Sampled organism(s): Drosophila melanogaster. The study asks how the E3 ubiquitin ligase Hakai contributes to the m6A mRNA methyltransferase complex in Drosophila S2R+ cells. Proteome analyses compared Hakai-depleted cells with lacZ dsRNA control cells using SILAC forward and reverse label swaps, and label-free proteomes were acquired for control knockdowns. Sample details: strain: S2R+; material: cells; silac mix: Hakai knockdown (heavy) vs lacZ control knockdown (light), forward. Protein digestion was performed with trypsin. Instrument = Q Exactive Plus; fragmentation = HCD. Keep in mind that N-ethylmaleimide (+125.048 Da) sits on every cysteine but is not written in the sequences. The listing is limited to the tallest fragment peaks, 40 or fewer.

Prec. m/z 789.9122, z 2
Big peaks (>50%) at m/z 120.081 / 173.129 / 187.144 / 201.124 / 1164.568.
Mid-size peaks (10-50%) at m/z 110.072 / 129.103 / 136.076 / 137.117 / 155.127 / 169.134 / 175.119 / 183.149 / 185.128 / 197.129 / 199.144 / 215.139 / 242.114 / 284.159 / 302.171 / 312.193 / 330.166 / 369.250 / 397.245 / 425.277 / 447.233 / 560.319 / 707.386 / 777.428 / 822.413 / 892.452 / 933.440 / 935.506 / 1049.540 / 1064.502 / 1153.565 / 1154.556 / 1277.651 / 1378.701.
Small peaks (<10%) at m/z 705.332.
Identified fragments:
120.081 immonium F
136.076 immonium Y
137.117 y1-H2O+
155.127 y1+
173.129 a2+
187.144 int(LT-CO)
197.129 int(LT-H2O)
201.124 b2+
215.139 int(LT)
284.159 b3-H2O+
302.171 b3+
330.166 int(TID)
397.245 b4-H2O+
447.233 y3+
560.319 y4+
707.386 y5+
822.413 y6+
935.506 y7+
1049.540 y8+
1164.568 y9+
1277.651 y10+
1378.701 y11+
Peptide matches: {"SLTIDNLDFLYEK(+8)": "99%"}
Molecular formula: C66[13C]6H111N13[15N]2O24
Calculated monoisotopic mass: 1577.8068 Da
Cleavages seen: 10 of 12
Observed mass: 1577.810 Da
Residues whose order the peaks leave open: S1-L2, Y11-E12